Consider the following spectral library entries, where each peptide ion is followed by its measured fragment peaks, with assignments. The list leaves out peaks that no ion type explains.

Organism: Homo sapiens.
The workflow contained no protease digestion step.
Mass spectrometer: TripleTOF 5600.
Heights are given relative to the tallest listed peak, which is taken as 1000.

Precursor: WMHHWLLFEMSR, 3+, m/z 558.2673
110.069 | 377 <imm H>; 120.081 | 713 <imm F>; 159.095 | 365 <a1>; 290.136 | 168 <a2>; 376.163 | 176 <y3-17>;
393.190 | 468 <y3>; 446.203 | 200 <b6^2>; 502.755 | 206 <b7^2>; 522.231 | 671 <y4>; 564.255 | 251 <a4>;
574.290 | 209 <int(HHWL)>; 592.245 | 196 <b4>; 669.296 | 1000 <y5>; 669.332 | 165 <y10-18^2>; 678.350 | 160 <y10^2>;
782.386 | 477 <y6>; 891.410 | 163 <b6>; 895.479 | 231 <y7>; 1081.552 | 214 <y8>; 1151.580 | 188 <b8>;
1218.627 | 156 <y9>
Est. probability: 99%

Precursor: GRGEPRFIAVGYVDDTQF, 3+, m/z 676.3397
271.145 | 264 <b3>; 383.170 | 475 <b4-17>; 400.200 | 228 <b4>; 570.827 | 388 <b11^2>; 652.349 | 451 <b12^2>;
701.899 | 309 <b13^2>; 759.397 | 411 <b14^2>; 816.906 | 1000 <b15^2>; 867.442 | 209 <b16^2>; 931.472 | 302 <b17^2>;
1123.609 | 230 <b11-17>; 1140.620 | 231 <b11>; 1374.780 | 306 <a13>; 1402.750 | 368 <b13>; 1632.755 | 362 <b15>
Est. probability: 99%

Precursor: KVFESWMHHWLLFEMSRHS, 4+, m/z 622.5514
110.074 | 589 <imm H>; 120.083 | 1000 <imm F>; 486.243 | 536 <y4>; 486.268 | 237 <b4-18>; 591.781 | 190 <b9^2>;
617.285 | 665 <y5>; 746.323 | 249 <y6>; 787.038 | 202 <y18^3>; 893.390 | 410 <y7>; 992.461 | 166 <y15^2>;
1006.468 | 253 <y8>; 1045.503 | 212 <b8>; 1119.562 | 259 <y9>; 1305.625 | 176 <y10>; 1368.649 | 356 <b10>
Est. probability: 99%

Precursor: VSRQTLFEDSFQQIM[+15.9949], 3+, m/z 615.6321
120.082 | 1000 <imm F>; 166.051 | 802 <y1>; 279.136 | 385 <y2>; 326.171 | 99 <b3-17>; 343.207 | 170 <b3>;
389.187 | 105 <y3-18>; 404.194 | 96 <int(FQQ)>; 471.264 | 134 <b4>; 544.324 | 140 <a5>; 572.303 | 109 <b5>;
582.301 | 108 <b10^2>; 657.406 | 101 <a6>; 685.399 | 335 <b6>; 832.466 | 314 <b7>; 933.507 | 102 <a8>;
961.513 | 146 <b8>; 1076.525 | 127 <b9>; 1145.562 | 114 <b10-18>; 1163.610 | 214 <b10>; 1310.614 | 157 <b11>;
1438.666 | 108 <b12>
Est. probability: 99%

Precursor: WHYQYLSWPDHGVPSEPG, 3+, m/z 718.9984
110.072 | 232 <imm H>; 136.073 | 250 <imm Y>; 159.088 | 138 <a1>; 173.091 | 1000 <y2>; 324.148 | 717 <b2>;
487.205 | 296 <b3>; 487.214 | 141 <y10-18^2>; 506.238 | 224 <int(PDHGV)>; 779.379 | 145 <y8>; 835.380 | 335 <b13^2>;
891.420 | 179 <b6>; 960.443 | 138 <b7-18>; 978.445 | 167 <b7>; 991.944 | 229 <b16^2>; 1146.501 | 129 <b8-18>;
1164.525 | 254 <b8>; 1570.690 | 160 <b12>; 1669.794 | 172 <b13>
Est. probability: 99%